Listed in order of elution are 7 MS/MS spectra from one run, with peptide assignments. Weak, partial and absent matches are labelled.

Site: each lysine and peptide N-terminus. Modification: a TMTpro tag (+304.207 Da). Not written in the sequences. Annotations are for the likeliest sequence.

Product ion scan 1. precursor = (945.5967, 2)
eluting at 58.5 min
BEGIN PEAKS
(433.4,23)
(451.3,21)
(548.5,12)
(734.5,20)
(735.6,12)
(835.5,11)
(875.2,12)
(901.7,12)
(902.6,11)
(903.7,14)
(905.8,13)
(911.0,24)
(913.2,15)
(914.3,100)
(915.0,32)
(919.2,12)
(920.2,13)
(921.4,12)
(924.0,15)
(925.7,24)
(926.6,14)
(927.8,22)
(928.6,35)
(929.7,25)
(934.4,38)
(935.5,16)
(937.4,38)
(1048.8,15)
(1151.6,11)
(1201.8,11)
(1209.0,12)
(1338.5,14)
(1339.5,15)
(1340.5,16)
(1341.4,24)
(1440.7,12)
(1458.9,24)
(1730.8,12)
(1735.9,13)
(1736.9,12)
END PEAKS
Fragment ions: 934.4 is y6; 928.6 is a6; 433.4 is b1 or y1-H2O; 451.3 is y1; 734.5 is y4; 935.5 is y6 M+1; 835.5 is y5
Possible identities:
#1 QPLTVIVTPVSK, very likely, 90%
Stretches of unproven order: Q1-I6, P9-S11

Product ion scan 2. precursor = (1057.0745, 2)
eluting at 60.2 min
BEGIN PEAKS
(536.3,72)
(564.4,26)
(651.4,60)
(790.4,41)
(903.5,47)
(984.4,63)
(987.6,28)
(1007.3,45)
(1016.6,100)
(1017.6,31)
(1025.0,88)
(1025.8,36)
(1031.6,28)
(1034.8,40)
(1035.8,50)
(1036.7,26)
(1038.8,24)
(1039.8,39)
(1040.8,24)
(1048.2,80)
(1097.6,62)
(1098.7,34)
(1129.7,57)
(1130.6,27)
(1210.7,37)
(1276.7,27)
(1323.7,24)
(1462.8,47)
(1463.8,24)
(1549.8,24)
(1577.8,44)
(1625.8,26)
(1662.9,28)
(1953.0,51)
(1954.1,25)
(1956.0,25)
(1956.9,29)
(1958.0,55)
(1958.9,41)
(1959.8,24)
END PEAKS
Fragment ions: 1048.2 is p-H2O^2; 1662.9 is b12; 564.4 is y2; 1549.8 is b11
Possible identities:
#1 ESLETENVLDDIK, toss-up, 50%

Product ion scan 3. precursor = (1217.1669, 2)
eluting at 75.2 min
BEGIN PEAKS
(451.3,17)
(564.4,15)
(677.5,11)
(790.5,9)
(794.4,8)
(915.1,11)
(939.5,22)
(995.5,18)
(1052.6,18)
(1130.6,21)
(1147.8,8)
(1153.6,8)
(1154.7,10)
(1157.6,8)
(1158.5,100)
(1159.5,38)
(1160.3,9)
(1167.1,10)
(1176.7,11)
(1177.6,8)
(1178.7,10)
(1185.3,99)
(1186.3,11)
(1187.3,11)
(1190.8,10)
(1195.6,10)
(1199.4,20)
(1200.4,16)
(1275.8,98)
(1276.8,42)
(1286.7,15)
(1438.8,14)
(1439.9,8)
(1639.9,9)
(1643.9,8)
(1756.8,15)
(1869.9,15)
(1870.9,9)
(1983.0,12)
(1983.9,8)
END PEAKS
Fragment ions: 1158.5 is b7; 1275.8 is y8; 1276.8 is y8 M+1; 1159.5 is b7 M+1; 1130.6 is a7; 995.5 is b6; 451.3 is y1; 564.4 is y2; 1756.8 is b12; 1869.9 is b13; 1438.8 is y9; 1983.0 is b14; 677.5 is y3; 1178.7 is y7; 1870.9 is b13 M+1; 790.5 is y4; 1639.9 is y11; 1439.9 is y9 M+1; 1643.9 is b11; 1983.9 is b14 M+1; 794.4 is b4
Possible identities:
#1 WSSESNYPPQYLILK, near certain, 99%
Stretches of unproven order: W1-E4, S5-N6, P9-Y11

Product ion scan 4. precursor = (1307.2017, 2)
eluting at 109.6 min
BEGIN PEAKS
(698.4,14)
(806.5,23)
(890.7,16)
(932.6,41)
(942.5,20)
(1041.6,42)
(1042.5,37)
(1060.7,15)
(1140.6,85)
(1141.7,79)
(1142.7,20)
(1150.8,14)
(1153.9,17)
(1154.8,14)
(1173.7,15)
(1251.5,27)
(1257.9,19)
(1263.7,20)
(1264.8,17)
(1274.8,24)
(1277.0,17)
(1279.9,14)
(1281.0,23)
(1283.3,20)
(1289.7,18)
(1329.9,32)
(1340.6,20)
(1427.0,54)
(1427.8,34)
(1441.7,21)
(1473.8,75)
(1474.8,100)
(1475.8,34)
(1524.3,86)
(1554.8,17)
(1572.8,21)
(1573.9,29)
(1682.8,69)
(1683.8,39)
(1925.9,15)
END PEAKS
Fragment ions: 1140.6 is b7; 1473.8 is y10; 1041.6 is b6; 806.5 is y4; 1572.8 is y11; 1263.7 is y8; 942.5 is b5; 1264.8 is y8 M+1; 698.4 is b3; 1150.8 is y7
Possible identities:
#1 YDDMLVVPIIENTPEEK, very likely, 90%
Stretches of unproven order: Y1-D3, M4-L5, P8-I9, E11-T13, P14-K17

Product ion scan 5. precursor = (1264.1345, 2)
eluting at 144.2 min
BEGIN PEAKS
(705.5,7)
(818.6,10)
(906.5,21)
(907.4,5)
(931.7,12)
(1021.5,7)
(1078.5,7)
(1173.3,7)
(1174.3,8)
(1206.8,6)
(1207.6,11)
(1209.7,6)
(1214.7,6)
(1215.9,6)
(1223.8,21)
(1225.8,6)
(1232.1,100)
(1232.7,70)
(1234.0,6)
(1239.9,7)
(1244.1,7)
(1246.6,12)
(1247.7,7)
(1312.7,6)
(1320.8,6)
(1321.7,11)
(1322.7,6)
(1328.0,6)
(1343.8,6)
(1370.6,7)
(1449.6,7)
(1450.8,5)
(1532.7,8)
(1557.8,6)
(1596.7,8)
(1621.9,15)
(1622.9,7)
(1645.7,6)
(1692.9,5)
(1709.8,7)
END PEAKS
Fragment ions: 906.5 is y8; 1621.9 is b11; 931.7 is b6; 1207.6 is y10; 1321.7 is y11; 818.6 is b5; 1596.7 is y13; 705.5 is b4; 1622.9 is b11 M+1; 1709.8 is y14; 1021.5 is y9; 1078.5 is b7; 1449.6 is y12; 1322.7 is y11 M+1; 1320.8 is b9; 1206.8 is b8; 907.4 is y8 M+1; 1692.9 is b12; 1450.8 is y12 M+1
Possible identities:
#1 LASEILM[Oxidation]QNWDAAMEDLTR, very likely, 90%
Stretches of unproven order: L1-E4, A13-R19

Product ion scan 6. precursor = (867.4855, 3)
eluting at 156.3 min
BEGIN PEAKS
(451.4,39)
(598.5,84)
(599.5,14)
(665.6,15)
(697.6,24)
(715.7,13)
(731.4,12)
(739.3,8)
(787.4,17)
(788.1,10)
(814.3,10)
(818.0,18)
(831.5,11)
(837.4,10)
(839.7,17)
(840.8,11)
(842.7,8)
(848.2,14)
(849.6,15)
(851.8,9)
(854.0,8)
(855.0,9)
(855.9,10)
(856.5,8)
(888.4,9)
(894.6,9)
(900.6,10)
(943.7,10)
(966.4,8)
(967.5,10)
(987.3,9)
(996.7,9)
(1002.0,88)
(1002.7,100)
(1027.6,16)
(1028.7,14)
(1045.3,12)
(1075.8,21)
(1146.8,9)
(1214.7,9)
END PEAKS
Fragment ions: 1002.0 is b16^2; 598.5 is y2; 451.4 is y1; 697.6 is y3 or b4-H2O; 1075.8 is b17^2; 1027.6 is y6; 665.6 is b10^2; 599.5 is y2 M+1; 715.7 is b4; 943.7 is y14^2 or b15-H2O^2; 900.6 is b6; 1214.7 is b9; 894.6 is y5-H2O
Possible identities:
#1 LLALGQGAWDMIDSQVFK, very likely, 90%
Stretches of unproven order: L1-L4, G5-Q6, G7-W9, M11-I12, D13-V16

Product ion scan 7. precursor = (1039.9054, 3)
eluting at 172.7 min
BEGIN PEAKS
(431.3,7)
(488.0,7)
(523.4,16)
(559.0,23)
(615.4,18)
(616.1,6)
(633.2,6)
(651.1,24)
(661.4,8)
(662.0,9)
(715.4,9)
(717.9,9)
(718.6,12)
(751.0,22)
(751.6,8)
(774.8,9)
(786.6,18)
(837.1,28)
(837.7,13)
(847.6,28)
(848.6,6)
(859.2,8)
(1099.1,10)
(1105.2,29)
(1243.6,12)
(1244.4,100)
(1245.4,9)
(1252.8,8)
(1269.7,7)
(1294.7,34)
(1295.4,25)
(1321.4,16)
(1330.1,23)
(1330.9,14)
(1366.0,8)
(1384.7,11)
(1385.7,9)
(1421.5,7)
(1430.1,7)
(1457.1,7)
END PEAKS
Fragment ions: 615.4 is b3-H2O; 1243.6 is y22^2; 1384.7 is y12; 717.9 is b10^2; 1385.7 is y12 M+1; 661.4 is b9^2; 1269.7 is y11
Possible identities:
#1 VNDILELYGILSVDPVLSILNNDER, toss-up, 60%

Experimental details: Organism(s): Homo sapiens. HEK293T cells were subjected to Torin1 treatment or withdrawal of single amino acids, and newly synthesized proteins were labelled with azidohomoalanine, enriched on streptavidin and quantified by TMTpro 16plex. The sample: strain: HEK293T; material: cultured cells; extract: AHA-labelled newly synthesized proteins, streptavidin enrichment. The digestion used trypsin. Fragment spectra were generated by CID and measured on Orbitrap Fusion Lumos. Low-resolution MS/MS; allow 0.5 m/z on fragment masses.